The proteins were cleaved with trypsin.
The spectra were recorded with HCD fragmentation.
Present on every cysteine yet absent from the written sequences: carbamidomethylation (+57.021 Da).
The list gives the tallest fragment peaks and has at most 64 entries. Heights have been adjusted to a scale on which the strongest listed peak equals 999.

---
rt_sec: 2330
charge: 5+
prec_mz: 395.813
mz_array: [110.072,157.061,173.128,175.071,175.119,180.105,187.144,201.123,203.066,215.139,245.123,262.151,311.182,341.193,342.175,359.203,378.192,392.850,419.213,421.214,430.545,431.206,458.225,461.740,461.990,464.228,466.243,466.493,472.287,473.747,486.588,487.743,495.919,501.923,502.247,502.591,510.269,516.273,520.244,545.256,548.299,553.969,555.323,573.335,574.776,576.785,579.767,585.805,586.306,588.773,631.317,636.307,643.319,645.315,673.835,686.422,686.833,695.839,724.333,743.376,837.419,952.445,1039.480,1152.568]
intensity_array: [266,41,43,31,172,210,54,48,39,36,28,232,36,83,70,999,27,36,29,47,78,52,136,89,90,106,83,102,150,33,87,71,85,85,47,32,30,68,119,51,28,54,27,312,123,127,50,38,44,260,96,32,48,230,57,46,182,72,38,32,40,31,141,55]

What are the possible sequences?
- ISDLHRESVDHLTIPSR (confident)

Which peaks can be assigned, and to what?
ion	m/z
imm. H	110.072
a2	173.128
int(SD-28)	175.071
y1	175.119
y3^2+	180.105
int(LT-28)	187.144
b2	201.123
int(SD)	203.066
int(LT)	215.139
y2-17	245.123
y2	262.151
y3-18	341.193
y3-17	342.175
y3	359.203
b11^3+	430.545
y4	472.287
b13^3+	501.923
b9-18^2+	510.269
y13^3+	516.273
y14^3+	553.969
y5-18	555.323
y5	573.335
b10^2+	576.785
b11-18^2+	636.307
b11^2+	645.315
y6	686.422
b13-18^2+	743.376
b10	1152.568